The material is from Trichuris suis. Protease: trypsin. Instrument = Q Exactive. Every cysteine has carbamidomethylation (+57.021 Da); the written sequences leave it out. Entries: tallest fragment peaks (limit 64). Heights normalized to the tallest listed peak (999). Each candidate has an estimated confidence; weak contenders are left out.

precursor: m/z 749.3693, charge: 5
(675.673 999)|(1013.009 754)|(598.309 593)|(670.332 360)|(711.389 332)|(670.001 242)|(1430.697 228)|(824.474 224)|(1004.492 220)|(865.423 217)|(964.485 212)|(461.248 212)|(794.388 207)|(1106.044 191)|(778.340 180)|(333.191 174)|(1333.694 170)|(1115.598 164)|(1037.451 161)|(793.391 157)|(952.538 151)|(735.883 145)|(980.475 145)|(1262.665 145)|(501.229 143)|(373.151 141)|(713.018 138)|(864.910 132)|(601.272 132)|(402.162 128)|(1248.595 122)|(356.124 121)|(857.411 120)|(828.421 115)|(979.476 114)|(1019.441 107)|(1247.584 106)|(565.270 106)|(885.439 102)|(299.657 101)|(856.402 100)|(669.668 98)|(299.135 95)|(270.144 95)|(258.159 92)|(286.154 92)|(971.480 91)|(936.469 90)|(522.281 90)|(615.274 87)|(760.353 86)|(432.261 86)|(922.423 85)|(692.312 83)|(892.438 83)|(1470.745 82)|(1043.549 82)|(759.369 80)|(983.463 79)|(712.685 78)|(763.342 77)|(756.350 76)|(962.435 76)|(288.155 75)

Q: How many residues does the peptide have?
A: 34 residues in total.

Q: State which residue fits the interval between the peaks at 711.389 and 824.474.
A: A difference of 113.085 is observed; it matches leucine or isoleucine (L/I), residue mass 113.084.

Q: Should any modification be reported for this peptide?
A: No modifications to list.

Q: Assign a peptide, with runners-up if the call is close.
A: {"SGEQVNYTTGPIVWGEPGTNGQHAFYQLIHQGTR": 0.99}

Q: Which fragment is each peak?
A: y2-H2O+ 258.159, internal VW 286.154, y5++ 299.657, y3+ 333.191, internal WGE 373.151, b4+ 402.162, y4+ 461.248, b5+ 501.229, y5+ 598.309, b6+ 615.274, y18+++ 675.673, y6+ 711.389, y12++ 735.883, b7+ 778.340, y7+ 824.474, y14++ 828.421, y15++ 885.439, y8+ 952.538, b9-H2O+ 962.435, y17++ 964.485, y18-NH3++ 1004.492, y18++ 1013.009, b10-H2O+ 1019.441, b10+ 1037.451, y20++ 1106.044, y9+ 1115.598, b12+ 1247.584, y22++ 1248.595, y10+ 1262.665, y11+ 1333.694, y12+ 1470.745

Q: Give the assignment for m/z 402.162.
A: m/z 402.162: b4+, the first 4 residues (SGEQ), charge 1+.

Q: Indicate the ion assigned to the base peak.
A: The ion y18+++ gives the peak at m/z 675.673; it corresponds to the last 18 residues (PGTNGQHAFYQLIHQGTR), charge 3+.

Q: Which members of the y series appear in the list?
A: y3, y4, y5, y6, y7, y8, y9, y10, y11, y12, y14, y15, y17, y18, y20 and y22.

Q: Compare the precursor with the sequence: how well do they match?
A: Theoretical m/z = 749.3658, thus error = +4.7 ppm.